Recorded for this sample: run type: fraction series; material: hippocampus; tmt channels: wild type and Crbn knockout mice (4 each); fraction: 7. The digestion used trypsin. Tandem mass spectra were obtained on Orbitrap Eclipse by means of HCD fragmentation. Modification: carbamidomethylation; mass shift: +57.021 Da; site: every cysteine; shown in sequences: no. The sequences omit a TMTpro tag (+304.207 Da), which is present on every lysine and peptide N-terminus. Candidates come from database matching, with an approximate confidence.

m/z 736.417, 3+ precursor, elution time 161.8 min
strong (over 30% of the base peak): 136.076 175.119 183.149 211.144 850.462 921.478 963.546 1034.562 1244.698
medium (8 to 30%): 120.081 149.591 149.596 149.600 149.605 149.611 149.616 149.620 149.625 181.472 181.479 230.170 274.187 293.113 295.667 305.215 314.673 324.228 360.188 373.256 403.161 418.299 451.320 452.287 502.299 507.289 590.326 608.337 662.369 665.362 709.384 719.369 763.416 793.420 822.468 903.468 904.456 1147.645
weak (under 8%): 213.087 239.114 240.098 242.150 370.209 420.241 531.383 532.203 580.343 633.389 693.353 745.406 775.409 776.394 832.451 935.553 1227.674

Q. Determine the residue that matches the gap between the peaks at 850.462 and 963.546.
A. That is a gap of 113.084, so it matches leucine or isoleucine (L/I) (residue mass 113.084).

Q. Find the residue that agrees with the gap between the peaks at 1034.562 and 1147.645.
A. That is a gap of 113.083, so it matches leucine or isoleucine (L/I) (residue mass 113.084).

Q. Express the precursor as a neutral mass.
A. It is 2206.229 Da, since (m/z − 1.00728) × 3 gives that value.

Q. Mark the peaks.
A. 136.08: Y immonium | 175.12: y1 | 183.15: int LP-CO | 211.14: int LP | 242.15: int IQ | 274.19: y2 | 293.11: int YE | 305.22: whole tag | 324.23: int LLP | 370.21: int IQQ | 373.26: y3 | 452.29: int PLIQ | 502.30: y4 | 507.29: b1 | 580.34: a2 | 590.33: b2-H2O | 608.34: b2 | 665.36: y5 | 709.38: a3 | 719.37: b3-H2O | 775.41: y6-H2O | 776.39: y6-NH3 | 793.42: y6 | 822.47: a4 | 832.45: b4-H2O | 850.46: b4 | 903.47: y7-H2O | 904.46: y7-NH3 | 921.48: y7 | 935.55: a5 | 963.55: b5 | 1034.56: y8 | 1147.65: y9 | 1227.67: y10-NH3 | 1244.70: y10

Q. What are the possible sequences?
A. W[Oxidation]TELLPLIQQYEVVR (highly likely, 90%)

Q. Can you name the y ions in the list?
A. y1, y2, y3, y4, y5, y6, y7, y8, y9 and y10.

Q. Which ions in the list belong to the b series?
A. b1, b2, b4 and b5.

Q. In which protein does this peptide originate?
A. Ribonuclease inhibitor (Rnh1, Q91VI7, Mus musculus), residues 15 to 29.